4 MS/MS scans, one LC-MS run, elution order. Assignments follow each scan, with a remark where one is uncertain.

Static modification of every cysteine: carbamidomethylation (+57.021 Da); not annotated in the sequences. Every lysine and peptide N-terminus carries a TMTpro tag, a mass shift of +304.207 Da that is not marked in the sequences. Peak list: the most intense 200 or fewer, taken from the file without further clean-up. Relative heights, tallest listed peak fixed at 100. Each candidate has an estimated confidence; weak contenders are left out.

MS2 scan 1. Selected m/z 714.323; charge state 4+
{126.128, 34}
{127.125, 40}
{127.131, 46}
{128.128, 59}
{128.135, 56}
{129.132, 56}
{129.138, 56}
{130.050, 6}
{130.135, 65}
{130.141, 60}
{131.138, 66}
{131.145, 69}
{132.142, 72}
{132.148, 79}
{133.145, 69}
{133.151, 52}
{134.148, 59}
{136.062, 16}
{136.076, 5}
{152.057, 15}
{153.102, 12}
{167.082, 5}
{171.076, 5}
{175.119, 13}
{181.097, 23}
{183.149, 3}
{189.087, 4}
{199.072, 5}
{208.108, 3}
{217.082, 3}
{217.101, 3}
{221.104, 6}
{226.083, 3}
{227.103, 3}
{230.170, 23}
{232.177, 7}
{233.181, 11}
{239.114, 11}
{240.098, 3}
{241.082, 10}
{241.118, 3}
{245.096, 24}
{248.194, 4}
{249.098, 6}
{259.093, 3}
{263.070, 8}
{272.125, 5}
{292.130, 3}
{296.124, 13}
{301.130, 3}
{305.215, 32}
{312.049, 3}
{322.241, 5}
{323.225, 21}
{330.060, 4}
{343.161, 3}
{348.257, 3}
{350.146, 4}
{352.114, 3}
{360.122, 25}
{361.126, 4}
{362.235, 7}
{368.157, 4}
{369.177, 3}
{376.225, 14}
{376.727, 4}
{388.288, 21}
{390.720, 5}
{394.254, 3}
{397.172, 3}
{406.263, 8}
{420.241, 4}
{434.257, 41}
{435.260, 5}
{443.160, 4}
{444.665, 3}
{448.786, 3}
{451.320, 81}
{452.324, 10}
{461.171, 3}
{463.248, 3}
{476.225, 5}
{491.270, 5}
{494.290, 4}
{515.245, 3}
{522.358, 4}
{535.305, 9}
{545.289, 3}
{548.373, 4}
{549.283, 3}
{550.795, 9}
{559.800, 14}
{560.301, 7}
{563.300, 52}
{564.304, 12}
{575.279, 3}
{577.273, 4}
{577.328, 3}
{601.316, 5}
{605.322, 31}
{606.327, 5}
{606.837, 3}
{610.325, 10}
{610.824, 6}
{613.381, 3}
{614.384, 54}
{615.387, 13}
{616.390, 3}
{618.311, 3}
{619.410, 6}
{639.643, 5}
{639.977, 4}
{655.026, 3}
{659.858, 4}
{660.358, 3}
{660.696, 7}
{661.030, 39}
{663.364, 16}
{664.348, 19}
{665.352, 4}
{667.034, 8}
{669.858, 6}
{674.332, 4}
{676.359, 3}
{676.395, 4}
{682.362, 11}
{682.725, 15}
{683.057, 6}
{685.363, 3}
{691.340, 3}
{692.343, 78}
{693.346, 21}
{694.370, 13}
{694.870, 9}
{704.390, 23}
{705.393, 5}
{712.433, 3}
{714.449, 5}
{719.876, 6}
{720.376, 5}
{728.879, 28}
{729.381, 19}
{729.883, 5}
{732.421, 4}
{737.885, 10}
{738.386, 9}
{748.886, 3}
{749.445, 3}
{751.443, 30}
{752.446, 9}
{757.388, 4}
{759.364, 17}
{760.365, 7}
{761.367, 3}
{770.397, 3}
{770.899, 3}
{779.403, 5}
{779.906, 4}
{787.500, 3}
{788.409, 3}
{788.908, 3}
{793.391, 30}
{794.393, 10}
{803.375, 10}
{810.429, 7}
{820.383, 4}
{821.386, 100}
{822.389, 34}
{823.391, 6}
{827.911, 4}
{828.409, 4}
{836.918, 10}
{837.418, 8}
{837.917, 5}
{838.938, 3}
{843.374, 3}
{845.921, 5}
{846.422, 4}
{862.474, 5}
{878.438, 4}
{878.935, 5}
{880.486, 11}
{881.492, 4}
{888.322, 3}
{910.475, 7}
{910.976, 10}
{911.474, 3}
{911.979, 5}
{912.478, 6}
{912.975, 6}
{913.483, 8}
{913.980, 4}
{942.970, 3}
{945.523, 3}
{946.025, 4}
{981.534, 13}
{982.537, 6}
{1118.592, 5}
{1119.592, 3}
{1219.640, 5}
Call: EEEEPM(ox)DTSS(ph)VTHTEHYK selected as M+1
Probability: 0.80
Next best: EEEEPM(ox)DTS(ph)SVTHTEHYK selected as M+1 [0.15]
Localization is not certain.
Assigned peaks (top candidate):
ion	m/z
y1+	451.320
y2+	614.384
y3+	751.443
y3++	376.225
y4+	880.486
y5+	981.534
y5++	491.270
y6+	1118.592
y6++	559.800
y7+	1219.640
y7++	610.325
y8++	659.858
b1+	434.257
b2+	563.300
b3+	692.343
b4+	821.386
y4-H2O+	862.474
y6-H2O++	550.795
y7-H2O++	601.316
y9-H3PO4++	694.370
y10-H3PO4++	737.885
y11-H3PO4++	788.409
y12-H3PO4++	845.921
b2-H2O+	545.289
b3-H2O+	674.332
b4-H2O+	803.375
a1+	406.263
a2+	535.305
a3+	664.348
a4+	793.391
internal-TS-H2O	171.076
internal-TS	189.087
internal-DT-H2O	199.072
internal-DT	217.082
internal-PM(ox)-CO	217.101
internal-TH-H2O	221.104
internal-EP	227.103
internal-TH	239.114
internal-EE-H2O	241.082
internal-PM(ox)	245.096
internal-EE	259.093
internal-M(ox)D	263.070
internal-HY	301.130
internal-HTE-H2O	350.146
internal-PM(ox)D	360.122
internal-HTE	368.157
internal-PM(ox)DT	461.171
Imm-Y	136.076
tag ion	305.215
reporter	126.128
reporter	127.125
reporter	127.131
reporter	128.128
reporter	128.135
reporter	129.132
reporter	129.138
reporter	130.135
reporter	130.141
reporter	131.138
reporter	131.145
reporter	132.142
reporter	132.148
reporter	133.145
reporter	133.151
reporter	134.148
internal-PM(ox)D iso1	361.126
y3++ iso1	376.727
b1+ iso1	435.260
y1+ iso1	452.324
y6++ iso1	560.301
b2+ iso1	564.304
y7++ iso1	610.824
y2+ iso1	615.387
y2+ iso2	616.390
y8++ iso1	660.358
a3+ iso1	665.352
b3+ iso1	693.346
y9-H3PO4++ iso1	694.870
y10-H3PO4++ iso1	738.386
y3+ iso1	752.446
y11-H3PO4++ iso1	788.908
a4+ iso1	794.393
b4+ iso1	822.389
b4+ iso2	823.391
y12-H3PO4++ iso1	846.422
y4+ iso1	881.492
y5+ iso1	982.537
y6+ iso1	1119.592

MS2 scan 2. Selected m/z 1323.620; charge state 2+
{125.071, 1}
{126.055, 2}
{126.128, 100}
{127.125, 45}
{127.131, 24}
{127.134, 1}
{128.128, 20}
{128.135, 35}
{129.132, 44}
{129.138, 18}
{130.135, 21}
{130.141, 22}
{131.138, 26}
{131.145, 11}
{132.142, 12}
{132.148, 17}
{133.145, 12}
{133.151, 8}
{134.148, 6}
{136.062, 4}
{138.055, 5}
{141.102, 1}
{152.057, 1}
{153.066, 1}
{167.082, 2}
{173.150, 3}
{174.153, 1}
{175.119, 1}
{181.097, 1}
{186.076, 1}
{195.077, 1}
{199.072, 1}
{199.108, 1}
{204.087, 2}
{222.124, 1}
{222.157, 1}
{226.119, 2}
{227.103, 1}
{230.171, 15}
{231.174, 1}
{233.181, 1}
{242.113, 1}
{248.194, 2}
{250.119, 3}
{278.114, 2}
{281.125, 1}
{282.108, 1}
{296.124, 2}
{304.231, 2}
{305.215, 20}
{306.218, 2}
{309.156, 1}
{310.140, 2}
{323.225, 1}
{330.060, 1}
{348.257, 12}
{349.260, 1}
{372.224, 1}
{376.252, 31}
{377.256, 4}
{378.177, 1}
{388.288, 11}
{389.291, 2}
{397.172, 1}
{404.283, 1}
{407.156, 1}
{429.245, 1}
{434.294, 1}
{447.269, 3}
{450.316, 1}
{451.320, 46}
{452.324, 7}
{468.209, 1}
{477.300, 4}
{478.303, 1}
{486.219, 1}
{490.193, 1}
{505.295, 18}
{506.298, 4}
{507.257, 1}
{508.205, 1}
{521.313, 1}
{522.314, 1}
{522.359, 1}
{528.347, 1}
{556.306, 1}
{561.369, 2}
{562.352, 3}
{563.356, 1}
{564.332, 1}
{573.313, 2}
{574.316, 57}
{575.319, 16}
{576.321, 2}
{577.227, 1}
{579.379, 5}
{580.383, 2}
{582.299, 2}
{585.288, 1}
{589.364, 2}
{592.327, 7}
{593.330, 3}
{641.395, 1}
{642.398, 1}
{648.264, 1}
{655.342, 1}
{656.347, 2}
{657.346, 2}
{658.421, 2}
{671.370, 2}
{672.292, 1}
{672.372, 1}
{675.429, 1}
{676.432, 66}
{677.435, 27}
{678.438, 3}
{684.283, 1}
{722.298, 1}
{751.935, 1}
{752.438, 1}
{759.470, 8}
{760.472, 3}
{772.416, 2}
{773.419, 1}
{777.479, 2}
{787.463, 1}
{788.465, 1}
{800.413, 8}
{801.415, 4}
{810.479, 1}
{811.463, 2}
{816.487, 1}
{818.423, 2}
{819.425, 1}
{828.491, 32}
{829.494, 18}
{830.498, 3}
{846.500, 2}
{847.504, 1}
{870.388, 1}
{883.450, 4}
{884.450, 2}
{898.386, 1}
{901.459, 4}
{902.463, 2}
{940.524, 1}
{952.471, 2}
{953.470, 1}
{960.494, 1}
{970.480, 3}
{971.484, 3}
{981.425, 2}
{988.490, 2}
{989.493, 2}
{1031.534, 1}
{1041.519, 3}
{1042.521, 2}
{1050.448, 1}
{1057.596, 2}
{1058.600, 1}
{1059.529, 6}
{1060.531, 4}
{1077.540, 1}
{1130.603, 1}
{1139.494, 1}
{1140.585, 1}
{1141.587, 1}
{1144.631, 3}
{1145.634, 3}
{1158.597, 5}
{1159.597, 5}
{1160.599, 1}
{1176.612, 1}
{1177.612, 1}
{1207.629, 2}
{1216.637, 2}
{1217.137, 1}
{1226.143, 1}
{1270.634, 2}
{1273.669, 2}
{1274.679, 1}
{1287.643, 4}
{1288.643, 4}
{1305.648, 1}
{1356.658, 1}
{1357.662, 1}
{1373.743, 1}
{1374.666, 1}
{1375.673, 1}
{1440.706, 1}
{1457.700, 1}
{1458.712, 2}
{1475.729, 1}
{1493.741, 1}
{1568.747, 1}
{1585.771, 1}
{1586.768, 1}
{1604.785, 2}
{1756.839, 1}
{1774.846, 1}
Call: AES(ph)PETSAVESTQST(ph)PQK selected as M+1
Probability: 0.40
Next best: AES(ph)PETSAVESTQS(ph)TPQK selected as M+1 [0.35]; AES(ph)PETSAVEST(ph)QSTPQK selected as M+1 [0.05]
Localization is not certain.
Assigned peaks (top candidate):
ion	m/z
y1+	451.320
y2+	579.379
y3+	676.432
b1+	376.252
b2+	505.295
b3+	672.292
b5+	898.386
y1-NH3+	434.294
y2-H2O+	561.369
y2-NH3+	562.352
y3-H2O+	658.421
y4-H3PO4+	759.470
y5-H3PO4+	846.500
b3-H3PO4+	574.316
b4-H3PO4+	671.370
b5-H3PO4+	800.413
b6-H3PO4+	901.459
b6-H2O+	981.425
b7-H3PO4+	988.490
b8-H3PO4+	1059.529
b8-H2O+	1139.494
b9-H3PO4+	1158.597
b10-H3PO4+	1287.643
b11-H3PO4+	1374.666
b12-H3PO4+	1475.729
a1+	348.257
a2+	477.300
a5+	870.388
internal-PE-CO	199.108
internal-PQ	226.119
internal-PE	227.103
internal-PETSA	486.219
internal-PETSAV	585.288
tag ion	305.215
reporter	126.128
reporter	127.125
reporter	127.131
reporter	127.134
reporter	128.128
reporter	128.135
reporter	129.132
reporter	129.138
reporter	130.135
reporter	130.141
reporter	131.138
reporter	131.145
reporter	132.142
reporter	132.148
reporter	133.145
reporter	133.151
reporter	134.148
tag ion iso1	306.218
a1+ iso1	349.260
b1+ iso1	377.256
y1+ iso1	452.324
a2+ iso1	478.303
b2+ iso1	506.298
y2-NH3+ iso1	563.356
b3-H3PO4+ iso1	575.319
b3-H3PO4+ iso2	576.321
y2+ iso1	580.383
b4-H3PO4+ iso1	672.372
y3+ iso1	677.435
y3+ iso2	678.438
y4-H3PO4+ iso1	760.472
b5-H3PO4+ iso1	801.415
y5-H3PO4+ iso1	847.504
b6-H3PO4+ iso1	902.463
b7-H3PO4+ iso1	989.493
b8-H3PO4+ iso1	1060.531
b9-H3PO4+ iso1	1159.597
b9-H3PO4+ iso2	1160.599
b10-H3PO4+ iso1	1288.643
b11-H3PO4+ iso1	1375.673

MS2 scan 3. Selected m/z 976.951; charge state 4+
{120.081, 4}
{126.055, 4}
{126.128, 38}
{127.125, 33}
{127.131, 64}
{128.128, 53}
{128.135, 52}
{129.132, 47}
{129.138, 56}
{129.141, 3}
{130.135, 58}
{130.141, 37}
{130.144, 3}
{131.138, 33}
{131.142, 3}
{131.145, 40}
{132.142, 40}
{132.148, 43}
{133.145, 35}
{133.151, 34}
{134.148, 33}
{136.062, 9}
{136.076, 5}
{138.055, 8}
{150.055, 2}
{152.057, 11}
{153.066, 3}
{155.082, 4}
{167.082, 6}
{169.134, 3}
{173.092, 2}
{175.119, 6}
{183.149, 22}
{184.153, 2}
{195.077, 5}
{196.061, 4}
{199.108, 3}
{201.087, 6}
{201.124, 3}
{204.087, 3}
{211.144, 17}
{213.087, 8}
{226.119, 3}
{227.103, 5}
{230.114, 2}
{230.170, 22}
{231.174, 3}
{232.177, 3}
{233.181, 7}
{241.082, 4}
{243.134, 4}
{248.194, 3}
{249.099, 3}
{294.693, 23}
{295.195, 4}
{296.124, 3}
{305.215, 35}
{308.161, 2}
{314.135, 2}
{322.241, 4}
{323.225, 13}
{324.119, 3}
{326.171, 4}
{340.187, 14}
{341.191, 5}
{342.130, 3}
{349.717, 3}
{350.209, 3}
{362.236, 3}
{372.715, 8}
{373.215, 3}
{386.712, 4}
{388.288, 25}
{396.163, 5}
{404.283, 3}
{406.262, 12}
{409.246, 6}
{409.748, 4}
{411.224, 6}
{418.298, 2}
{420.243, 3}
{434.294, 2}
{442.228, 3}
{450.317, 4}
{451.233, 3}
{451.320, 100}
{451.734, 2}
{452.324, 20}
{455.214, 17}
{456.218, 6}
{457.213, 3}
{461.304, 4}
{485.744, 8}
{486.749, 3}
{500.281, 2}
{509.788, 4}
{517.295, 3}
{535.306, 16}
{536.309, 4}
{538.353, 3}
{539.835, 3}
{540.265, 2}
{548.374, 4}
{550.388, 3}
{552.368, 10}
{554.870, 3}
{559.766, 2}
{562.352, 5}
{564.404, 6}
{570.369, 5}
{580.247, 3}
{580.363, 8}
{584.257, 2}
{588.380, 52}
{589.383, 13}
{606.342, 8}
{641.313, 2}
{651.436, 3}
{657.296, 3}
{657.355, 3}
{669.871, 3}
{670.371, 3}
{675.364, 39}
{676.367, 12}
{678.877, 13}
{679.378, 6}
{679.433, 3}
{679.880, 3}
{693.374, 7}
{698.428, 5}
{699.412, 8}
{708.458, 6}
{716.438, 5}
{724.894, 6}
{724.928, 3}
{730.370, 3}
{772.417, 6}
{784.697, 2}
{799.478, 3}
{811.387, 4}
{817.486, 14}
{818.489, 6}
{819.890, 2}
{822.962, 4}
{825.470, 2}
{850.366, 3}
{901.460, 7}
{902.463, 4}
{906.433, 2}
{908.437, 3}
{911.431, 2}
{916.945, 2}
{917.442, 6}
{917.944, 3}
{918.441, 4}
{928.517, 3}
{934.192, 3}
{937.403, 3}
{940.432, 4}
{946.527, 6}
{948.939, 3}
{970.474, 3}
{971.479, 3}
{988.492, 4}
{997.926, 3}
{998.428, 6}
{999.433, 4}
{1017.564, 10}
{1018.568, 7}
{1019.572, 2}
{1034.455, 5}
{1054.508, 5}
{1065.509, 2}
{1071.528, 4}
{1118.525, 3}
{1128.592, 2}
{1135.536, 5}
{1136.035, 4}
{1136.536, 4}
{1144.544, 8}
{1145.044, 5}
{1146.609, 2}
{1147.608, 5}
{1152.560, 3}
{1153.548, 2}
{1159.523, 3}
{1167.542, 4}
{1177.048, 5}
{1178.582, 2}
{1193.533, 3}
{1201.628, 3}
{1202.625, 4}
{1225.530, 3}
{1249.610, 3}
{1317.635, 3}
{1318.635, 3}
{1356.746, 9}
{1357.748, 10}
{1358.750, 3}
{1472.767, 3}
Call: TEAS(ph)PESMLS(ph)PSHGSNLIEDPLEAETQHK selected as M+2
Probability: 0.50
Next best: TEAS(ph)PESMLSPSHGS(ph)NLIEDPLEAETQHK selected as M+2 [0.10]; TEAS(ph)PESMLSPS(ph)HGSNLIEDPLEAETQHK selected as M+2 [0.10]; TEASPES(ph)MLS(ph)PSHGSNLIEDPLEAETQHK selected as M+2 [0.05]
Localization is not certain.
Assigned peaks (top candidate):
ion	m/z
y1+	451.320
y2+	588.380
y2++	294.693
y3+	716.438
y4+	817.486
y4++	409.246
y5+	946.527
y6+	1017.564
y7+	1146.609
y9+	1356.746
y9++	678.877
b1+	406.262
b2+	535.306
b3+	606.342
y1-NH3+	434.294
y2-H2O+	570.369
y3-H2O+	698.428
y3-NH3+	699.412
y3-NH3++	350.209
y4-H2O+	799.478
y5-H2O+	928.517
y6-H2O++	500.281
y7-H2O+	1128.592
y9-H2O++	669.871
b2-H2O+	517.295
b4-H3PO4+	675.364
b5-H3PO4+	772.417
b6-H3PO4+	901.460
b7-H3PO4+	988.492
b19-H3PO4++	1167.542
internal-EA-CO	173.092
internal-PL-CO	183.149
internal-PE-CO	199.108
internal-EA	201.087
internal-PL	211.144
internal-DP	213.087
internal-PE	227.103
internal-TQ	230.114
internal-IE	243.134
internal-PES-H2O	296.124
internal-PES	314.135
internal-EDP-H2O	324.119
internal-DPL	326.171
internal-PLE	340.187
internal-EDP	342.130
internal-HGSN	396.163
internal-PLEA	411.224
internal-IEDP	455.214
internal-PLEAE	540.265
internal-PSHGSN	580.247
internal-PLEAET	641.313
tag ion	305.215
reporter	126.128
reporter	127.125
reporter	127.131
reporter	128.128
reporter	128.135
reporter	129.132
reporter	129.138
reporter	129.141
reporter	130.135
reporter	130.141
reporter	130.144
reporter	131.138
reporter	131.142
reporter	131.145
reporter	132.142
reporter	132.148
reporter	133.145
reporter	133.151
reporter	134.148
internal-PL-CO iso1	184.153
y2++ iso1	295.195
internal-PLE iso1	341.191
y4++ iso1	409.748
y1+ iso1	452.324
internal-IEDP iso1	456.218
b2+ iso1	536.309
y2+ iso1	589.383
y9-H2O++ iso1	670.371
b4-H3PO4+ iso1	676.367
y9++ iso1	679.378
y9++ iso2	679.880
y4+ iso1	818.489
b6-H3PO4+ iso1	902.463
y6+ iso1	1018.568
y6+ iso2	1019.572
y7+ iso1	1147.608
y9+ iso1	1357.748
y9+ iso2	1358.750

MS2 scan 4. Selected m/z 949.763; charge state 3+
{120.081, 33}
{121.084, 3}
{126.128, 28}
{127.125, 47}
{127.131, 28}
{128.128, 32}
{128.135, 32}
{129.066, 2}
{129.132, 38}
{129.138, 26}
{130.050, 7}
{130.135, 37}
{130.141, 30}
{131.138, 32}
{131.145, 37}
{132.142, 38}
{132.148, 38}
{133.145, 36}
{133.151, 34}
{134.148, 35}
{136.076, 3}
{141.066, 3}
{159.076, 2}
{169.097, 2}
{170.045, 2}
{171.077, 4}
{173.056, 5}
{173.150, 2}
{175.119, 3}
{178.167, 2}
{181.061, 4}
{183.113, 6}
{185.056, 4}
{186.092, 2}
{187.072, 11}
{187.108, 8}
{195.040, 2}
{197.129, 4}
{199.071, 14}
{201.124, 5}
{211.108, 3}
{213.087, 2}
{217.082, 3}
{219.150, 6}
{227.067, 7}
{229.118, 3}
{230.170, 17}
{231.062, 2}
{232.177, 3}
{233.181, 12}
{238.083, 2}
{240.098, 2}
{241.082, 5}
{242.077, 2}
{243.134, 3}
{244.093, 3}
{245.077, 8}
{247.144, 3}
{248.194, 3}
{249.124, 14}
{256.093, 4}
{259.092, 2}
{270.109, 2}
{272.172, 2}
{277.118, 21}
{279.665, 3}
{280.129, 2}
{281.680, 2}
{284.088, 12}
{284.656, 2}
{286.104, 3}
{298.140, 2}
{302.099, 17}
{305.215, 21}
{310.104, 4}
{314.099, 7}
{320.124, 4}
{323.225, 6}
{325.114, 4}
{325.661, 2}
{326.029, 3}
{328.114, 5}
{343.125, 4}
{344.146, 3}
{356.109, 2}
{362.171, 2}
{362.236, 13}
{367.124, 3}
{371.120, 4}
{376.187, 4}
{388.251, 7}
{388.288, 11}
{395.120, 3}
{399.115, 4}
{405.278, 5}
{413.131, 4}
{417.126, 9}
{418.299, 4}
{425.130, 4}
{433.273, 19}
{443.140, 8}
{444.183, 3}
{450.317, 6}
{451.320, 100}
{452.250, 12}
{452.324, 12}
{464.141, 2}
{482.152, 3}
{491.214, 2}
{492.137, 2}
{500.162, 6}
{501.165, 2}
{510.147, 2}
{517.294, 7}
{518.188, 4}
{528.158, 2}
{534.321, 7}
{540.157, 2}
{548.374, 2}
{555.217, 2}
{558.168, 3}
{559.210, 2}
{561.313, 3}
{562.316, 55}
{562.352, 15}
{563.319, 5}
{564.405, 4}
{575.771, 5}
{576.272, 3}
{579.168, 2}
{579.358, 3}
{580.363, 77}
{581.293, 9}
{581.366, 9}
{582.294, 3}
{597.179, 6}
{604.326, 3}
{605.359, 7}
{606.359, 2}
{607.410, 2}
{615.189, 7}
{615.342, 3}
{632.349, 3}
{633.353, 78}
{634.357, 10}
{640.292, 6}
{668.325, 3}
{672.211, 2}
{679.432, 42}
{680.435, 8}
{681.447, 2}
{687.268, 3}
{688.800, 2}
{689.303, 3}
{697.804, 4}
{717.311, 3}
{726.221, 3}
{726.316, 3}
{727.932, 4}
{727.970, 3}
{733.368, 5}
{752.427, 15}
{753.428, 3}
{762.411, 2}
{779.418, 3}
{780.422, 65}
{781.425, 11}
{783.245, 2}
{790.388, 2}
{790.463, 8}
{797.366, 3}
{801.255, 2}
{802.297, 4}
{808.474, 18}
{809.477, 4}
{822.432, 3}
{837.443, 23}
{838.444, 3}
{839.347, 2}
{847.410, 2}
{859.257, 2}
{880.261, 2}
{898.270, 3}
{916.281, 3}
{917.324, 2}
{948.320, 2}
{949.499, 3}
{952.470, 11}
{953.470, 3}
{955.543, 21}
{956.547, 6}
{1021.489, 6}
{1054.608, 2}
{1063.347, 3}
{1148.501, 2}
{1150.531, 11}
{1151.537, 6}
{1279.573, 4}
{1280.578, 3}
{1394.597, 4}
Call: not identified

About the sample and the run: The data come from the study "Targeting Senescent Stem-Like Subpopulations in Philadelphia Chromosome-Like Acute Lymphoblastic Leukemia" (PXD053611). Sample source (organism): Mus musculus. Recorded for this sample: run type: fraction series; material: leukemia cells from xenograft; health: CRLF2-rearranged Ph-like B-cell acute lymphoblastic leukemia; treatment: ruxolitinib in vivo; extract: TiO2 phosphopeptide enrichment; mixed channels: ruxolitinib 0, 3, 7, 28, 56 days in two xenograft models; fraction: 6. Digestion enzyme: trypsin. Instrument = Q Exactive HF; fragmentation = HCD.